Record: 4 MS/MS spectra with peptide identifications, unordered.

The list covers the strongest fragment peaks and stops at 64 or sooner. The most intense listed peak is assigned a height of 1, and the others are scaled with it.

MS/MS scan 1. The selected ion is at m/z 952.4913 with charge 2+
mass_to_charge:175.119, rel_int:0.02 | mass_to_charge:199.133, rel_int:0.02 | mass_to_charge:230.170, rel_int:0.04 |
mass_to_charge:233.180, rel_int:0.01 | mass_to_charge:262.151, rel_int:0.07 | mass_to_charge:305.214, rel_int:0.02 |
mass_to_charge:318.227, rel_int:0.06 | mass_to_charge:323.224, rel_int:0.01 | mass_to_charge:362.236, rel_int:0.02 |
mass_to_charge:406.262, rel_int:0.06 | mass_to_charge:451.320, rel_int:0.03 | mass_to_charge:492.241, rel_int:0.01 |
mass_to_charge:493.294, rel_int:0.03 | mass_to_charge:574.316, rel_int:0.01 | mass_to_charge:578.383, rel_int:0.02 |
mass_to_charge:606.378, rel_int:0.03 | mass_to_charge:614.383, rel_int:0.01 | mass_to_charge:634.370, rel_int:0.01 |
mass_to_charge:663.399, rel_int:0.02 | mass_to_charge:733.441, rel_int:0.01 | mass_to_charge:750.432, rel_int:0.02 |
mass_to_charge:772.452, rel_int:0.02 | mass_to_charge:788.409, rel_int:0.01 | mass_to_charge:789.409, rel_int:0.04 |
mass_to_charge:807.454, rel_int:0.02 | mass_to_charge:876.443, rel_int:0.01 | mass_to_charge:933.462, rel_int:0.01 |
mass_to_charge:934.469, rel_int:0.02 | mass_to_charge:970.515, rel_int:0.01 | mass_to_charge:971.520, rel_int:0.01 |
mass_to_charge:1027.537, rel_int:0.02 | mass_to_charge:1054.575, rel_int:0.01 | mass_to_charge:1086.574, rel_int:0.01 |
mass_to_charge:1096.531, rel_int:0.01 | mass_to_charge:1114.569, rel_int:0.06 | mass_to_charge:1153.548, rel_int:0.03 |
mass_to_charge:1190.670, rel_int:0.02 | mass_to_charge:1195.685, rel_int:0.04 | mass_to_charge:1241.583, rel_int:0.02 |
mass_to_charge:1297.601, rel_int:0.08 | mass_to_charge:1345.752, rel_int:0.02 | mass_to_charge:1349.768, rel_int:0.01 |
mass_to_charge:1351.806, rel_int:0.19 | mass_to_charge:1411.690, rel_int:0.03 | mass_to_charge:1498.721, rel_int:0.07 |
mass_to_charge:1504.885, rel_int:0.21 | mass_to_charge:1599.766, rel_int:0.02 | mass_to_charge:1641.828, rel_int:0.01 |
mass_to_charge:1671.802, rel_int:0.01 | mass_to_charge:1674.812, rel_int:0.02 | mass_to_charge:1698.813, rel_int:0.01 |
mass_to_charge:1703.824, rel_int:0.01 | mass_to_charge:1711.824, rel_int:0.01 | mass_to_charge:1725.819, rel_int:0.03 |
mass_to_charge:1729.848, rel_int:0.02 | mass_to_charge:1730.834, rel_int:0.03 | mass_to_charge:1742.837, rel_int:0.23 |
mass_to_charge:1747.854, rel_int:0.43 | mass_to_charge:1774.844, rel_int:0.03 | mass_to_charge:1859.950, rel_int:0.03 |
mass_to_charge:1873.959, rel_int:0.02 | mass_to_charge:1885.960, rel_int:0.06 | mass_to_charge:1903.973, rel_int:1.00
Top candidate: [+304.2071]-TSLGSGYGSPSITESR via the M+1 peak (very strong, 99%)
Interpreted peaks:
175.119,y1
262.151,y2
305.214,intact tag
406.262,b1
492.241,y4
493.294,b2
578.383,a3
606.378,b3
663.399,b4
750.432,b5
789.409,y7
807.454,b6
876.443,y8
933.462,y9
934.469,y9 isotope
970.515,b7
971.520,b7 isotope
1027.537,b8
1086.574,a9
1096.531,y10
1114.569,b9
1153.548,y11
1297.601,y13
1641.828,b14

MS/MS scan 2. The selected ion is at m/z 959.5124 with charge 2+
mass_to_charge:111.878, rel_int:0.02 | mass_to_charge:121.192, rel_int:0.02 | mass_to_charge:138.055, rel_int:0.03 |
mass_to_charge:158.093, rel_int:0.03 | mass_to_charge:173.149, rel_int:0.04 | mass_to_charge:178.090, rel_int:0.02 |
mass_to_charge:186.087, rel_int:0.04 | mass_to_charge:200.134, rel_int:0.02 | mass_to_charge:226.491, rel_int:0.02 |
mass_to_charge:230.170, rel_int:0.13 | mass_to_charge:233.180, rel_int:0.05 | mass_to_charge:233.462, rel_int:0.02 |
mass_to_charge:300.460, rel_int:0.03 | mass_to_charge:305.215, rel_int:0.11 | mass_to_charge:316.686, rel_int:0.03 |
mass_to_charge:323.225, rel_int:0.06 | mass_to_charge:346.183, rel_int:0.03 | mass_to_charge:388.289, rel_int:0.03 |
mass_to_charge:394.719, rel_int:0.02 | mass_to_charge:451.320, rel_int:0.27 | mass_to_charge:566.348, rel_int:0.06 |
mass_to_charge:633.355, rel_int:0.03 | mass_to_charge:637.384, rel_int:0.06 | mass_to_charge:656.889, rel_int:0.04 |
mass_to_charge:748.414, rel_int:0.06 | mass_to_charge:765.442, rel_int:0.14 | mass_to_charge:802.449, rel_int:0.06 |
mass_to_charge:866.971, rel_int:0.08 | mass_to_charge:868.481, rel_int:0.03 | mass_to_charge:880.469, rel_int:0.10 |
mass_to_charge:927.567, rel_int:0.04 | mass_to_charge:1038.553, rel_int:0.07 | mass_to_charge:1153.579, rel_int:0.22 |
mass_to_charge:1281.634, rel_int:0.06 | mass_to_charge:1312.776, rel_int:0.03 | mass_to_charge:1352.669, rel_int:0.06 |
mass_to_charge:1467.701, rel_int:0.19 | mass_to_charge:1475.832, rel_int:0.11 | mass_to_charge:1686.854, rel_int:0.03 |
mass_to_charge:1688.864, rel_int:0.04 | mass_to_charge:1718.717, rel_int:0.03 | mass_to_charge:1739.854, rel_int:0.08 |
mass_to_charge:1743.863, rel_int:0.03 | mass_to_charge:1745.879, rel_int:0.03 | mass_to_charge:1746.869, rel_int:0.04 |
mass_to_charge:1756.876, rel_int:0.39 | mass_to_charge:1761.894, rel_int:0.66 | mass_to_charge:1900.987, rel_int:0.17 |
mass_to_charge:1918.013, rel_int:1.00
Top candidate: NAEQYK[+304.2071]DQADK[+304.2071] (very strong, 99%)
Interpreted peaks:
158.093,a2
186.087,b2
305.215,intact tag
451.320,y1
566.348,y2
637.384,y3
656.889,y6 2+
748.414,y4-NH3
765.442,y4
802.449,y8 2+
866.971,y9 2+
880.469,y5
1038.553,b6
1153.579,b7
1281.634,b8
1312.776,y6
1352.669,b9
1467.701,b10
1475.832,y7
1918.013,precursor

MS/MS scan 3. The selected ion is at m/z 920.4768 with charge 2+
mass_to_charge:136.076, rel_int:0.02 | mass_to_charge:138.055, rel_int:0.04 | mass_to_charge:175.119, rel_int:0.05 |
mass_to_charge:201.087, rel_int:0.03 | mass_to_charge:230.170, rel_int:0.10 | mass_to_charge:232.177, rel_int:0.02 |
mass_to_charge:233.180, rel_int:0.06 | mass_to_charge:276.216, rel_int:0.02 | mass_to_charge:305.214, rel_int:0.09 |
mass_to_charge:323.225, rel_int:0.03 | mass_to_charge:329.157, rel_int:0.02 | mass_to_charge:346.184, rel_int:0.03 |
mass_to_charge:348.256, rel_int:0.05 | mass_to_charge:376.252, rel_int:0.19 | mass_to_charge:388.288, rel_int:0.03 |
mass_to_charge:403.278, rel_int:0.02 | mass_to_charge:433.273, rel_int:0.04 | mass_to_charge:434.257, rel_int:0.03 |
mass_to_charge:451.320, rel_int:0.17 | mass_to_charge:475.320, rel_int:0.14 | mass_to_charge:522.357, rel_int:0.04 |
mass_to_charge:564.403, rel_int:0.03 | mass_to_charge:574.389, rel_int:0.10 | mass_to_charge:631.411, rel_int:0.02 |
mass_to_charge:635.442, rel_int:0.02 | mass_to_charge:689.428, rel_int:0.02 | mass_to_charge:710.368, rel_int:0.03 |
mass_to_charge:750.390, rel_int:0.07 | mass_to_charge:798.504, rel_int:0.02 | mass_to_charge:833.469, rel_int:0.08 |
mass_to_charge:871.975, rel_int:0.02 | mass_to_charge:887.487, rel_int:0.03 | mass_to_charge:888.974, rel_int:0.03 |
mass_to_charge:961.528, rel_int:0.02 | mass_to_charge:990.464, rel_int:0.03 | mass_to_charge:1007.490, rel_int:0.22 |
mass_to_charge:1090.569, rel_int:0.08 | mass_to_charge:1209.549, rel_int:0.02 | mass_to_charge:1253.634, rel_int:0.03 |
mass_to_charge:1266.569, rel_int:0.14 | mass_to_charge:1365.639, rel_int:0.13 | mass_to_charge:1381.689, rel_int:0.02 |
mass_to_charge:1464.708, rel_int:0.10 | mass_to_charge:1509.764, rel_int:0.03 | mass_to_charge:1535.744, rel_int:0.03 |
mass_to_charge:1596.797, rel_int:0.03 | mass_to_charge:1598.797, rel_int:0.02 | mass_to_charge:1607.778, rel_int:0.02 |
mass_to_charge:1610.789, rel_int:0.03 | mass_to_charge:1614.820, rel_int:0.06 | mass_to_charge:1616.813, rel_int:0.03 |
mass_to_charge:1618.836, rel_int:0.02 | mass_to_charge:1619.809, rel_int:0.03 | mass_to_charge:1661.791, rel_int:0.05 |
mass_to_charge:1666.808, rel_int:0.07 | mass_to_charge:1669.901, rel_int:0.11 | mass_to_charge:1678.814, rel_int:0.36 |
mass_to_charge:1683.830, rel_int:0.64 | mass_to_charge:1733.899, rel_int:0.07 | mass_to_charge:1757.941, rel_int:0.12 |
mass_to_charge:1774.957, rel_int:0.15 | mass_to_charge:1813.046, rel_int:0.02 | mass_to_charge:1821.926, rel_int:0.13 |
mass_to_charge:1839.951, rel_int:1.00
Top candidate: [+304.2071]-AVVGSDQEYQINGR (very strong, 99%)
Peptide ends: one end was not made by the enzyme
Interpreted peaks:
136.076,Y immonium
175.119,y1
305.214,intact tag
329.157,y3-NH3
346.184,y3
348.256,a1
376.252,b1
475.320,b2
574.389,b3
631.411,b4
750.390,y6
833.469,b6
961.528,b7
990.464,y8-NH3
1007.490,y8
1090.569,b8
1209.549,y10
1253.634,b9
1266.569,y11
1365.639,y12
1381.689,b10
1464.708,y13
1839.951,precursor

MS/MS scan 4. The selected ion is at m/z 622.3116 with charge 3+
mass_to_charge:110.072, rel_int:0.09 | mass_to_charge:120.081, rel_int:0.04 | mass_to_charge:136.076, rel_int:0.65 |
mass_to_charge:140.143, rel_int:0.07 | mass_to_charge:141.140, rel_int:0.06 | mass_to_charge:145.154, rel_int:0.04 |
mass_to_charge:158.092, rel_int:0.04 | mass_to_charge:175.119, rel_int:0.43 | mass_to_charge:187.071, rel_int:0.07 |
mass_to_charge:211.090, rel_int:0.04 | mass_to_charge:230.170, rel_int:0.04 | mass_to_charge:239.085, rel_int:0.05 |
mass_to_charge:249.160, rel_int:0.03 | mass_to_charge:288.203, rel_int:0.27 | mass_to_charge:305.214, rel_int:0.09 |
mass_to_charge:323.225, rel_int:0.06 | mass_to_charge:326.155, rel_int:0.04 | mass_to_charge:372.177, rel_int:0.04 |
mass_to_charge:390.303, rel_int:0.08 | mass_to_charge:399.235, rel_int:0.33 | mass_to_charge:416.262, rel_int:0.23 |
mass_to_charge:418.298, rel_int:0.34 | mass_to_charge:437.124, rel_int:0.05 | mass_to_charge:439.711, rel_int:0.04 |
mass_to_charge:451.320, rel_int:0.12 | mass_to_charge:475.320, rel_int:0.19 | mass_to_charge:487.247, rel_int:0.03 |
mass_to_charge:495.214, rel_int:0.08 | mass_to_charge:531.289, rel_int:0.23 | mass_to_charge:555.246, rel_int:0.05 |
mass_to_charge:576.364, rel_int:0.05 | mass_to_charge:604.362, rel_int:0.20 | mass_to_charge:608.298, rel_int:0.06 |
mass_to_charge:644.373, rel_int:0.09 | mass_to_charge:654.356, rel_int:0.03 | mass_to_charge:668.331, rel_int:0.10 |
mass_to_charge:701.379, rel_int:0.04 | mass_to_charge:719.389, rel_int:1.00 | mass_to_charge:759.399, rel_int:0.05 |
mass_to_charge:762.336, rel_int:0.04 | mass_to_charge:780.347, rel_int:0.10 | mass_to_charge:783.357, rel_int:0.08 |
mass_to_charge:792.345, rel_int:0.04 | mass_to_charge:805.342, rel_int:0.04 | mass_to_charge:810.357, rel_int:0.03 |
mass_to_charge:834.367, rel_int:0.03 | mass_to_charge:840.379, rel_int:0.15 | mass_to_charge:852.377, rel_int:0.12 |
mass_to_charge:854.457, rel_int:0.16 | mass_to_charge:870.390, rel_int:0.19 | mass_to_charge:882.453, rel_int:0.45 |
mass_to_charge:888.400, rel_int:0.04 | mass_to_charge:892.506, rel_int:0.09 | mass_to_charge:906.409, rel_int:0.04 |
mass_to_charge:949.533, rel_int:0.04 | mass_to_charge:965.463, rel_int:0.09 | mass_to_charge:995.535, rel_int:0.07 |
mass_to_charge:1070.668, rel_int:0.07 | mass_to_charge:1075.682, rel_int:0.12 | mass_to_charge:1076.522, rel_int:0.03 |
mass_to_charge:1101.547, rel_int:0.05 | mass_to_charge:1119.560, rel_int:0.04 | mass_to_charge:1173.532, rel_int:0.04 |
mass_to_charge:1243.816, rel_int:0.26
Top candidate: [+304.2071]-IGEDYISDLDQLR, carrying an aluminium ion in place of three protons (+23.958 Da) at an undetermined site (strong, 90%)
Interpreted peaks:
136.076,Y immonium
158.092,y1-NH3
175.119,y1
187.071,int GE
288.203,y2
305.214,intact tag
390.303,a1
399.235,y3-NH3
416.262,y3
418.298,b1
475.320,b2
531.289,y4
576.364,a3
604.362,b3
644.373,y5
701.379,b4-H2O
719.389,b4
783.357,y6
852.377,y7-H2O
854.457,a5
870.390,y7
882.453,b5
965.463,y8-H2O
995.535,b6

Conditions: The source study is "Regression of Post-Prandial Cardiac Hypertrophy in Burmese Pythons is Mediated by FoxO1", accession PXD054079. The sample was sourced from Python bivittatus. Proteolysis was carried out with trypsin. The spectra were recorded on Q Exactive HF-X. The software merged each recognised isotope cluster into one peak at charge 1.